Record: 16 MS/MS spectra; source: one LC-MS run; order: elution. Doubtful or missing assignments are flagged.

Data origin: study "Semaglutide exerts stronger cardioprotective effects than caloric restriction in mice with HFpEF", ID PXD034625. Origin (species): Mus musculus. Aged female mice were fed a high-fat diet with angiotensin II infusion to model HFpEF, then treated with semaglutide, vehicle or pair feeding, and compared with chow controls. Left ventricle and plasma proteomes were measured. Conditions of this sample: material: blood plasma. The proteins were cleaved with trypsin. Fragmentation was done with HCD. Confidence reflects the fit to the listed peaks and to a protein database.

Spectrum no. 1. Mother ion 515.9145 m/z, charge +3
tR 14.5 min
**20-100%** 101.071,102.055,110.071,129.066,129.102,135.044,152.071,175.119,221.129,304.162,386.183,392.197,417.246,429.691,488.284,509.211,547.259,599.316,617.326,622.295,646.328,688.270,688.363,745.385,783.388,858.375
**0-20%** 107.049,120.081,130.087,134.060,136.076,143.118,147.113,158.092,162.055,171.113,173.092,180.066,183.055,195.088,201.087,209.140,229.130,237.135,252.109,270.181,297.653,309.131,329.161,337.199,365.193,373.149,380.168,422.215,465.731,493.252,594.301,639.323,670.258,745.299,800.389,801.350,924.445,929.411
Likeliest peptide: unknown

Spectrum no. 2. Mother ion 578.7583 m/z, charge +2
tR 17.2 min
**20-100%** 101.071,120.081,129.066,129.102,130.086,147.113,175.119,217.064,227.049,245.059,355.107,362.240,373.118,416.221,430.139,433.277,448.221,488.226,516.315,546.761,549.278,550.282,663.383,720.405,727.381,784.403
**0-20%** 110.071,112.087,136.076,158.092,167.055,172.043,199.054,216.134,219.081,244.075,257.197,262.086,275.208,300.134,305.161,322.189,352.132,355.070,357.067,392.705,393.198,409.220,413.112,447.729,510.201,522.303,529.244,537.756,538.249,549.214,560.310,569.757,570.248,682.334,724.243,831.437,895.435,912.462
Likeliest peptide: C[Pyro-carbamidomethyl]TQGFM[Oxidation]ASKK (prob. 75%)
Identified fragments: 784.403 -> y7; 546.761 -> prec-CH4SO²⁺; 101.071 -> immonium Q; 720.405 -> y7-CH4SO; 430.139 -> b4; 129.102 -> y1-H2O; 217.064 -> a2; 147.113 -> y1; 245.059 -> b2; 120.081 -> immonium F; 227.049 -> b2-H2O; 355.107 -> b3-H2O; 433.277 -> y4; 516.315 -> y5-CH4SO; 130.086 -> y1-NH3; 727.381 -> y6; 362.240 -> y3; 448.221 -> y8-NH3²⁺; 373.118 -> b3; 663.383 -> y6-CH4SO; 216.134 -> int(SK); 570.248 -> prec-NH3²⁺; 275.208 -> y2; 895.435 -> y8-NH3; 447.729 -> y8-H2O²⁺; 392.705 -> y7²⁺; 569.757 -> prec-H2O²⁺; 352.132 -> int(GFM[Oxidation]); 413.112 -> b4-NH3; 724.243 -> b6; 912.462 -> y8; 257.197 -> y2-H2O; 219.081 -> int(M[Oxidation]A)

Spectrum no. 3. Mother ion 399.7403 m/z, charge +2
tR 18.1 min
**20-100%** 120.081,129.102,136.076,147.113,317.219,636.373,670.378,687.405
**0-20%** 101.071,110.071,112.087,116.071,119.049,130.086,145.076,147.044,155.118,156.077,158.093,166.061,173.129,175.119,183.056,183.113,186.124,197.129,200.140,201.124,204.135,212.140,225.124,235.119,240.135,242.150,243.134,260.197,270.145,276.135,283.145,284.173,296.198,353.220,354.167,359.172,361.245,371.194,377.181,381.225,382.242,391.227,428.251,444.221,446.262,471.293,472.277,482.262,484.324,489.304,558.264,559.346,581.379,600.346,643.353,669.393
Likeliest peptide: no reliable match

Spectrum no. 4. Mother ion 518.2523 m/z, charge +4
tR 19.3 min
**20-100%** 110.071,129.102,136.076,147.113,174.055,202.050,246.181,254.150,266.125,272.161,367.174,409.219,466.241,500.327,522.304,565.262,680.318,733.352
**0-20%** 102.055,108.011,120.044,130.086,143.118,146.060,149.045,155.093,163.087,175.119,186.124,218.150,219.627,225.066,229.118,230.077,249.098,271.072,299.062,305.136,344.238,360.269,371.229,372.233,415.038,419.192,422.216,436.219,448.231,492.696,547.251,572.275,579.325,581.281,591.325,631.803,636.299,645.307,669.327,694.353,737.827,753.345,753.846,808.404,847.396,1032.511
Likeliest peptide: HQTVLDNTEGKNPAEW[Dioxidation]AK (prob. 90%)
Identified fragments: 129.102 -> y1-H2O; 680.318 -> y12-NH3²⁺; 733.352 -> y6; 110.071 -> immonium H; 466.241 -> b4; 266.125 -> b2; 147.113 -> y1; 565.262 -> y4; 367.174 -> b3; 694.353 -> b6; 847.396 -> y7; 448.231 -> b4-H2O; 186.124 -> int(GK); 579.325 -> b5; 636.299 -> y5; 130.086 -> y1-NH3; 249.098 -> b2-NH3; 419.192 -> y3-NH3; 102.055 -> immonium E; 229.118 -> int(LD); 218.150 -> y2; 572.275 -> y10-H2O²⁺; 436.219 -> y3; 737.827 -> y13-NH3²⁺; 669.327 -> b12²⁺; 547.251 -> y4-H2O; 1032.511 -> y9; 230.077 -> int(DN); 581.281 -> y10²⁺; 631.803 -> y11²⁺

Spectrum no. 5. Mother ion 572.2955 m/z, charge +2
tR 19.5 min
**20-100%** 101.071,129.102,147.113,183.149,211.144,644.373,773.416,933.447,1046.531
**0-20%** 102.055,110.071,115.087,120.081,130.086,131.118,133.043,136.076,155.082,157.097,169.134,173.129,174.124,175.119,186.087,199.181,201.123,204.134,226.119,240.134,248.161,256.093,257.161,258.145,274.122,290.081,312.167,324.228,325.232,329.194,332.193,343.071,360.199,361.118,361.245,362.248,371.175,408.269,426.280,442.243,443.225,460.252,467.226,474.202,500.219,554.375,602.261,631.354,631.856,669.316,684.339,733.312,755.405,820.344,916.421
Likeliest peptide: PLC[Carbamidomethyl]EALQGQK (prob. 99%)
Identified fragments: 183.149 -> a2; 933.447 -> y8; 211.144 -> b2; 129.102 -> y1-H2O; 1046.531 -> y9; 147.113 -> y1; 773.416 -> y7; 644.373 -> y6; 101.071 -> immonium Q; 332.193 -> y3; 361.118 -> int(C[Carbamidomethyl]EA); 133.043 -> immonium C(cam); 460.252 -> y4; 371.175 -> b3; 130.086 -> y1-NH3; 916.421 -> y8-NH3; 474.202 -> int(LC[Carbamidomethyl]EA); 290.081 -> int(C[Carbamidomethyl]E); 443.225 -> y4-NH3; 500.219 -> b4; 684.339 -> b6; 186.087 -> int(QG); 467.226 -> y8²⁺; 257.161 -> y2-H2O; 274.122 -> int(LC[Carbamidomethyl]); 258.145 -> y2-NH3; 442.243 -> y4-H2O; 755.405 -> y7-H2O; 102.055 -> immonium E

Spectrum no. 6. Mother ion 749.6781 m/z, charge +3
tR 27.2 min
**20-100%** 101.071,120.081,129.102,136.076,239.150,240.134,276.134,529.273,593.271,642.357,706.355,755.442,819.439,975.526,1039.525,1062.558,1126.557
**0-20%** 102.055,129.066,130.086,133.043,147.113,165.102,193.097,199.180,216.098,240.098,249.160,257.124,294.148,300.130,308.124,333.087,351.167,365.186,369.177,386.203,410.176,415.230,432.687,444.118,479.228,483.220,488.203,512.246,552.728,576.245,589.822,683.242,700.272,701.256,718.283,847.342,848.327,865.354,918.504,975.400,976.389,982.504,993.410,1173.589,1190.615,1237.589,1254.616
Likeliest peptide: QKEN[Deamidated]GC[Carbamidomethyl]FQQSGYLLNNAM[Oxidation]K (prob. 95%)
Identified fragments: 120.081 -> b2-H2O²⁺; 136.076 -> immonium Y; 706.355 -> y6; 101.071 -> a1; 593.271 -> y5; 819.439 -> y7; 129.102 -> y1-H2O; 642.357 -> y6-CH4SO; 1126.557 -> y10; 755.442 -> y7-CH4SO; 1039.525 -> y9; 1062.558 -> y10-CH4SO; 529.273 -> y5-CH4SO; 240.134 -> b2-NH3; 239.150 -> b2-H2O; 975.526 -> y9-CH4SO; 276.134 -> int(FQ); 701.256 -> b6-NH3; 294.148 -> y2; 479.228 -> y4; 865.354 -> b7; 147.113 -> y1; 848.327 -> b7-NH3; 133.043 -> immonium C(cam); 976.389 -> b8-NH3; 847.342 -> b7-H2O; 982.504 -> y8; 365.186 -> y3; 975.400 -> b8-H2O; 918.504 -> y8-CH4SO; 386.203 -> b3; 1254.616 -> y11; 415.230 -> y4-CH4SO; 993.410 -> b8; 700.272 -> b6-H2O; 1237.589 -> y11-NH3; 576.245 -> y5-NH3; 483.220 -> b4-H2O; 130.086 -> y1-NH3; 488.203 -> b8-H2O²⁺; 369.177 -> b3-NH3; 308.124 -> int(SGY); 1190.615 -> y11-CH4SO; 333.087 -> int(N[Deamidated]GC[Carbamidomethyl]); 718.283 -> b6; 257.124 -> int(QQ); 216.098 -> int(QS); 552.728 -> b9-NH3²⁺; 102.055 -> immonium E; 300.130 -> int(NNA)

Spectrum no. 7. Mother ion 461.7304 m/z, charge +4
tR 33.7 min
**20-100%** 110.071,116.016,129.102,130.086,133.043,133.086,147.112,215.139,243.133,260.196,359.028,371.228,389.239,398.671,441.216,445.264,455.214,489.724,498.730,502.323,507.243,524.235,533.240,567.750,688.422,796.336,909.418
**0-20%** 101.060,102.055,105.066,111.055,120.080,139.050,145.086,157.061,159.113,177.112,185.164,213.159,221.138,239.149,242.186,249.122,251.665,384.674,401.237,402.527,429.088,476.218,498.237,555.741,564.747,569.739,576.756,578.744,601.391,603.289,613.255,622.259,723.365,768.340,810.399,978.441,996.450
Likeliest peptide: HFRD[Dehydrated]EELSC[Carbamidomethyl]SVLELK (prob. 50%) or HFRDE[Dehydrated]ELSC[Carbamidomethyl]SVLELK (prob. 20%) or HFRDEE[Dehydrated]LSC[Carbamidomethyl]SVLELK (prob. 20%)
The peaks do not settle the modification site.
Identified fragments (top candidate): 502.323 -> y4; 455.214 -> b7²⁺; 398.671 -> b6²⁺; 498.730 -> b8²⁺; 260.196 -> y2; 133.043 -> immonium C(cam); 489.724 -> b8-H2O²⁺; 147.112 -> y1; 796.336 -> b6; 129.102 -> y1-H2O; 243.133 -> int(EL); 110.071 -> immonium H; 371.228 -> y3-H2O; 130.086 -> y1-NH3; 389.239 -> y3; 909.418 -> b7; 215.139 -> int(EL-CO); 688.422 -> y6; 120.080 -> immonium F; 601.391 -> y5; 578.744 -> b9²⁺; 978.441 -> b8-H2O; 613.255 -> b10-H2O²⁺; 569.739 -> b9-H2O²⁺; 996.450 -> b8; 102.055 -> immonium E; 242.186 -> y2-H2O; 251.665 -> y4²⁺; 185.164 -> int(VL-CO); 622.259 -> b10²⁺; 213.159 -> int(VL); 768.340 -> a6

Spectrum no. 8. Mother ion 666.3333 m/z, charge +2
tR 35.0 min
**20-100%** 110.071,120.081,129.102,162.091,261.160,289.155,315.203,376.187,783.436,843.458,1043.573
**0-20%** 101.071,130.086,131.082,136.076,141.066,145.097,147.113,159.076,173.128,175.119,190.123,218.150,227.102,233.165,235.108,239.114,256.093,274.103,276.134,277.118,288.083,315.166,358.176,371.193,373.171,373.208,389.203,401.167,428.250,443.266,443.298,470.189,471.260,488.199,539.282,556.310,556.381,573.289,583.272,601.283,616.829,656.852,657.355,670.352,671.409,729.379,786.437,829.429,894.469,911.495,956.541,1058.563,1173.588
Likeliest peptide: GTDFQLNQLE[Dehydrated]GK (prob. 85%)
Identified fragments: 129.102 -> y1-H2O; 783.436 -> y7; 120.081 -> immonium F; 670.352 -> y6; 315.166 -> y3; 147.113 -> y1; 256.093 -> b3-H2O; 911.495 -> y8; 428.250 -> y4; 894.469 -> y8-NH3; 274.103 -> b3; 141.066 -> b2-H2O; 101.071 -> immonium Q; 159.076 -> b2; 539.282 -> y5-NH3; 130.086 -> y1-NH3; 131.082 -> a2; 1058.563 -> y9; 1173.588 -> y10; 556.310 -> y5

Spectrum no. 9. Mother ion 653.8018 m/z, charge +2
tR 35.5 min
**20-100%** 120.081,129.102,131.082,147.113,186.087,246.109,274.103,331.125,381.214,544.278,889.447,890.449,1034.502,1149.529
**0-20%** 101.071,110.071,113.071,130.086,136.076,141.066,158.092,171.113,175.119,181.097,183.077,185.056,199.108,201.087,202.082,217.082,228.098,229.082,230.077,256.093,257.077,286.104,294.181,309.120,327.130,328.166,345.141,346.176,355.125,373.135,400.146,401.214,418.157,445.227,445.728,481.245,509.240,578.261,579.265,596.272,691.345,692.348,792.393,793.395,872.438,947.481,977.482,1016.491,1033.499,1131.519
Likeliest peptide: [Carbamidomethyl]-TDGSPTFYSFK (prob. 65%)
Identified fragments: 131.082 -> a1; 274.103 -> b2; 889.447 -> y7; 120.081 -> immonium F; 381.214 -> y3; 147.113 -> y1; 129.102 -> y1-H2O; 331.125 -> b3; 246.109 -> a2; 544.278 -> y4; 256.093 -> b2-H2O; 294.181 -> y2; 691.345 -> y5; 130.086 -> y1-NH3; 199.108 -> int(PT); 136.076 -> immonium Y; 1033.499 -> y9; 346.176 -> y5²⁺; 181.097 -> int(PT-H2O); 418.157 -> b4; 792.393 -> y6; 171.113 -> int(PT-CO); 509.240 -> int(PTFY); 400.146 -> b4-H2O; 445.227 -> y7²⁺; 596.272 -> int(PTFYS)

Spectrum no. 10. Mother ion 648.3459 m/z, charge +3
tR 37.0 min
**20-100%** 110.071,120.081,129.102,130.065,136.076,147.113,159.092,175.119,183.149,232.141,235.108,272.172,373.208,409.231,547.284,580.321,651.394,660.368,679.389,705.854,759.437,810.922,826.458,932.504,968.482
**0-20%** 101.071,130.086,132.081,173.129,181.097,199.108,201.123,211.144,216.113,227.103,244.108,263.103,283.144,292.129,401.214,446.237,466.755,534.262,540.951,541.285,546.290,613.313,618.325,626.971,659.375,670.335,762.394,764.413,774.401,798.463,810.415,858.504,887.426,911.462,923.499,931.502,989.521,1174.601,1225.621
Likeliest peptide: K[Formyl]FKDAPDGPTVVLTVDGR (prob. 40%) or KFK[Formyl]DAPDGPTVVLTVDGR (prob. 40%)
The peaks do not settle the modification site.
Identified fragments (top candidate): 120.081 -> immonium F; 660.368 -> y6; 547.284 -> b4; 759.437 -> y7; 129.102 -> a1; 232.141 -> y2; 175.119 -> y1; 534.262 -> b10-H2O²⁺; 618.325 -> b5; 887.426 -> b8; 446.237 -> y4; 858.504 -> y8

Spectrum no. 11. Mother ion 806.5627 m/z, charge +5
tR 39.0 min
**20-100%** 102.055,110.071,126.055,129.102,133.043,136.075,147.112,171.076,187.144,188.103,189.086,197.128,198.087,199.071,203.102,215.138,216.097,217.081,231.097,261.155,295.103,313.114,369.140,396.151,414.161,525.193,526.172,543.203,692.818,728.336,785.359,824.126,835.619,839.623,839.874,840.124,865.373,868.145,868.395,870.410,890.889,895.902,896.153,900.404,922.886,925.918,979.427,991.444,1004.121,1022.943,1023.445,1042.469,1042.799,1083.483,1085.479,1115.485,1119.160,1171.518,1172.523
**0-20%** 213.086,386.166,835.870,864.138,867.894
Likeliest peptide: ESNTELTEDC[Carbamidomethyl]EIKHLGQSLDC[Carbamidomethyl]NANVYM[Oxidation]RPW[Dioxidation]ENK (prob. 75%) or ESNTELTEDC[Carbamidomethyl]EIKHLGQSLDC[Carbamidomethyl]NANVYMRP[Oxidation]W[Dioxidation]ENK (prob. 10%)
The peaks do not settle the modification site.
Identified fragments (top candidate): 102.055 -> a1; 922.886 -> y14²⁺; 231.097 -> int(TE); 129.102 -> y1-H2O; 414.161 -> b4-H2O; 865.373 -> y13²⁺; 215.138 -> int(LT); 199.071 -> b2-H2O; 1042.799 -> y25³⁺ M+1; 313.114 -> b3-H2O; 189.086 -> a2; 203.102 -> int(TE-CO); 1023.445 -> y16²⁺ M+1; 785.359 -> y12²⁺; 728.336 -> y11²⁺; 216.097 -> int(NT); 1115.485 -> y18²⁺; 261.155 -> y2; 692.818 -> y10²⁺; 1119.160 -> y27³⁺; 147.112 -> y1; 1172.523 -> y8 M+1; 133.043 -> immonium C(cam); 1171.518 -> y8; 217.081 -> b2; 1022.943 -> y16²⁺; 543.203 -> b5-H2O; 890.889 -> y14-CH4SO²⁺; 136.075 -> immonium Y; 1042.469 -> y25³⁺; 979.427 -> y15²⁺; 187.144 -> int(LT-CO); 188.103 -> int(NT-CO); 1085.479 -> y26³⁺; 1004.121 -> y24³⁺; 900.404 -> b15²⁺; 197.128 -> int(LT-H2O); 1083.483 -> y18-CH4SO²⁺; 110.071 -> immonium H; 198.087 -> int(NT-H2O); 213.086 -> int(TE-H2O)

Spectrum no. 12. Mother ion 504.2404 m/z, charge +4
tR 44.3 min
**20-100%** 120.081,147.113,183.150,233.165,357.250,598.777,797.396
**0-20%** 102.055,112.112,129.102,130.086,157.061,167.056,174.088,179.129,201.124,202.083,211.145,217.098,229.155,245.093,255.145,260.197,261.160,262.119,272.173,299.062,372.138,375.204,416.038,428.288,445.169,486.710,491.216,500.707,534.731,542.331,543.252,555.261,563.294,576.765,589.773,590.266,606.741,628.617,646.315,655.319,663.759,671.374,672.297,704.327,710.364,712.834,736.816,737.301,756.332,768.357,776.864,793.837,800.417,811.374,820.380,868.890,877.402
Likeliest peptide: no peptide assigned

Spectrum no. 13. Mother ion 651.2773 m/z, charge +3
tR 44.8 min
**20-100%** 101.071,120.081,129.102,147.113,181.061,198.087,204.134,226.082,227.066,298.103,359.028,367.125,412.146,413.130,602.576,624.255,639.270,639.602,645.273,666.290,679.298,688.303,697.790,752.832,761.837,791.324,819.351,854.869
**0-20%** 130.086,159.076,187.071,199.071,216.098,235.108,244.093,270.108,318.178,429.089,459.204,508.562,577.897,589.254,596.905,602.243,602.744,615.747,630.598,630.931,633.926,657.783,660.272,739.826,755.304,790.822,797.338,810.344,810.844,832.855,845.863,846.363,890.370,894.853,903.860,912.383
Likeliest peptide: not identified

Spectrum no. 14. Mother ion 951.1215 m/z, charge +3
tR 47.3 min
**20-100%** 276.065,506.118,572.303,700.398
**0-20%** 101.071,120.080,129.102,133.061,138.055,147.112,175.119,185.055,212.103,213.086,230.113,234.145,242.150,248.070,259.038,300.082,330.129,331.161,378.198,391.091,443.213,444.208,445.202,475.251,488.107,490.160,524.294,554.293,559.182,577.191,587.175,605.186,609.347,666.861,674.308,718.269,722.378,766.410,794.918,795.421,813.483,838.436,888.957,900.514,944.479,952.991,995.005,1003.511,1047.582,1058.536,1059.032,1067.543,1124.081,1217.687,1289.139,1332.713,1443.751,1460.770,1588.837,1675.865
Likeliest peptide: DC[Carbamidomethyl]DDVLQTQTSGAQN[Deamidated]GIFSIKPPGSSK (prob. 99%)
Identified fragments: 572.303 -> y6; 506.118 -> b4; 276.065 -> b2; 700.398 -> y7; 605.186 -> b5; 391.091 -> b3; 1332.713 -> y13; 1047.582 -> y10; 577.191 -> a5; 1217.687 -> y12; 900.514 -> y9; 1003.511 -> y20²⁺; 475.251 -> y5; 718.269 -> b6; 129.102 -> y1-H2O; 554.293 -> y6-H2O; 101.071 -> immonium Q; 1059.032 -> y21-NH3²⁺; 838.436 -> y17²⁺; 1124.081 -> y22²⁺; 248.070 -> a2; 230.113 -> int(QT); 888.957 -> y18²⁺; 944.479 -> y19-NH3²⁺; 813.483 -> y8; 666.861 -> y13²⁺; 242.150 -> int(LQ); 120.080 -> immonium F; 1067.543 -> y21²⁺; 1675.865 -> y17; 587.175 -> b5-H2O; 488.107 -> b4-H2O; 795.421 -> y16²⁺ M+1; 330.129 -> int(DDV); 1460.770 -> y14; 1588.837 -> y16; 490.160 -> int(C[Carbamidomethyl]DDV); 147.112 -> y1; 794.918 -> y16²⁺; 524.294 -> y10²⁺; 609.347 -> y12²⁺; 1058.536 -> y21-H2O²⁺; 443.213 -> int(DDVL); 995.005 -> y20-NH3²⁺; 1443.751 -> y14-NH3; 722.378 -> y14-NH3²⁺; 234.145 -> y2; 952.991 -> y19²⁺; 212.103 -> int(QT-H2O); 378.198 -> y4; 331.161 -> int(TQT); 766.410 -> y15²⁺

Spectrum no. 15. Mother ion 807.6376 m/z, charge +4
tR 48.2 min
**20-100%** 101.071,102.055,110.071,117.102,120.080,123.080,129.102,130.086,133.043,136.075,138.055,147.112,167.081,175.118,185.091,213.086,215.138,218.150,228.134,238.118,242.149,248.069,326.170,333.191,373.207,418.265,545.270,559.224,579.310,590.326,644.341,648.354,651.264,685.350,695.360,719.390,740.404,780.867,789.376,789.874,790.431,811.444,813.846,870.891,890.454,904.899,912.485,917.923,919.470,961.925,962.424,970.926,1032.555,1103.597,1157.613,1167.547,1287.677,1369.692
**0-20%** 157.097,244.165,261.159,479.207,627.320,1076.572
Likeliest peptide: KTHTTC[Carbamidomethyl]P[Oxidation]DC[Carbamidomethyl]PSPIDLSNPSALEAATESLAK (prob. 20%) or KTH[Oxidation]TTC[Carbamidomethyl]PDC[Carbamidomethyl]PSPIDLSNPSALEAATESLAK (prob. 15%)
The peaks do not settle the modification site.
Identified fragments (top candidate): 790.431 -> y8; 129.102 -> y1-H2O; 719.390 -> y7; 813.846 -> b14²⁺; 919.470 -> y9; 147.112 -> y1; 970.926 -> b17²⁺; 648.354 -> y6; 1103.597 -> y11; 962.424 -> b17-H2O²⁺ M+1; 418.265 -> y4; 1032.555 -> y10; 102.055 -> immonium E; 110.071 -> immonium H; 133.043 -> immonium C(cam); 1287.677 -> y13; 130.086 -> y1-NH3; 218.150 -> y2; 904.899 -> b16-H2O²⁺; 651.264 -> b11²⁺; 326.170 -> int(PID); 961.925 -> b17-H2O²⁺; 644.341 -> y13²⁺; 559.224 -> b9²⁺; 479.207 -> b8²⁺

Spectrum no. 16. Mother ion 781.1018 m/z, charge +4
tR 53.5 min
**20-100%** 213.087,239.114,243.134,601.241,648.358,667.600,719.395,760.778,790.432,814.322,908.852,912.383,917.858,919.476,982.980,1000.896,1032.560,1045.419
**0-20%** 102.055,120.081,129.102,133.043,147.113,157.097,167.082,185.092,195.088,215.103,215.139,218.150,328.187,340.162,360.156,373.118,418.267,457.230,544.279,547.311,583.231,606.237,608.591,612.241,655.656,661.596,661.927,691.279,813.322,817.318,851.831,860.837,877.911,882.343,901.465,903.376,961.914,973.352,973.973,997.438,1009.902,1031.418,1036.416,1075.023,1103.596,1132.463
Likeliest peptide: THTTC[Carbamidomethyl]PDC[Carbamidomethyl]PSPIDLSNPSALEAATESLAK with a potassium ion in place of a proton (+37.956 Da); the site is not settled (prob. 90%)
Identified fragments: 917.858 -> b16²⁺; 790.432 -> y8; 239.114 -> b2; 919.476 -> y9; 719.395 -> y7; 982.980 -> y19²⁺; 648.358 -> y6; 601.241 -> b5; 1045.419 -> b19²⁺; 760.778 -> b13²⁺; 1032.560 -> y10; 243.134 -> int(LE); 908.852 -> b16-H2O²⁺; 213.087 -> int(PD); 1000.896 -> b18-H2O²⁺; 813.322 -> b7; 133.043 -> immonium C(cam); 1103.596 -> y11; 218.150 -> y2; 418.267 -> y4; 973.352 -> b8; 185.092 -> int(PS); 1075.023 -> y21²⁺; 157.097 -> int(PS-CO); 547.311 -> y5; 340.162 -> b3; 147.113 -> y1; 1036.416 -> b19-H2O²⁺; 1009.902 -> b18²⁺; 877.911 -> y17²⁺; 102.055 -> immonium E; 901.465 -> y9-H2O; 215.139 -> int(LE-CO); 129.102 -> y1-H2O; 860.837 -> b15²⁺; 167.082 -> int(PS-H2O); 817.318 -> b14²⁺; 583.231 -> b5-H2O; 373.118 -> int(C[Carbamidomethyl]PD); 851.831 -> b15-H2O²⁺; 973.973 -> y19-H2O²⁺